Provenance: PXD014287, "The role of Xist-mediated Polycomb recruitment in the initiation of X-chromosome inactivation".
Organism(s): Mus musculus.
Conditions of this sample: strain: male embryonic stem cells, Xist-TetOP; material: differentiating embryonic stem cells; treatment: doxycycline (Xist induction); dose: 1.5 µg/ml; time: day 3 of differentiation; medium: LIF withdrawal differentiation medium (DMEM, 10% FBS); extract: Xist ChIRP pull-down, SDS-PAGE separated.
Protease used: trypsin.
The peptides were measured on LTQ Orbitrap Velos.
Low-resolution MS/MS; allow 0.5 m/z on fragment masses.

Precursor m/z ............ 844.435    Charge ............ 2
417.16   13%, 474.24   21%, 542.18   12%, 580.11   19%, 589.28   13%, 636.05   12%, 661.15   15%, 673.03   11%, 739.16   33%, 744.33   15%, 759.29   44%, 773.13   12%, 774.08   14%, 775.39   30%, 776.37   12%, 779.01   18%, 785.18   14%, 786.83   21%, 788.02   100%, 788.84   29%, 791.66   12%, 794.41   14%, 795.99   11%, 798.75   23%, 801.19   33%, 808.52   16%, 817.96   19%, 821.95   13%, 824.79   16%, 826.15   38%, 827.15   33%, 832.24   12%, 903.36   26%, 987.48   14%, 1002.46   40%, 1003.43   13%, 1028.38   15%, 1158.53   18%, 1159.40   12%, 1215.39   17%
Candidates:
* IPGFDGVVKDADEAVR (confident)
Modified residues: none; Cleavages seen: 9 of 15; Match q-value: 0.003; Measured neutral mass: 1686.855 Da; Specificity: one end was not made by the enzyme; Residues the ladder does not order: G3-D5, G6-V7, E13-R16
Fragment matches: 474.24 -> y4 | 589.28 -> y5 | 739.16 -> y14 2+ | 775.39 -> y7 | 776.37 -> y7 iso1 | 788.02 -> y15 2+ | 903.36 -> y8 | 1002.46 -> y9 | 1003.43 -> y9 iso1 | 1028.38 -> b10 | 1158.53 -> y11 | 1159.40 -> y11 iso1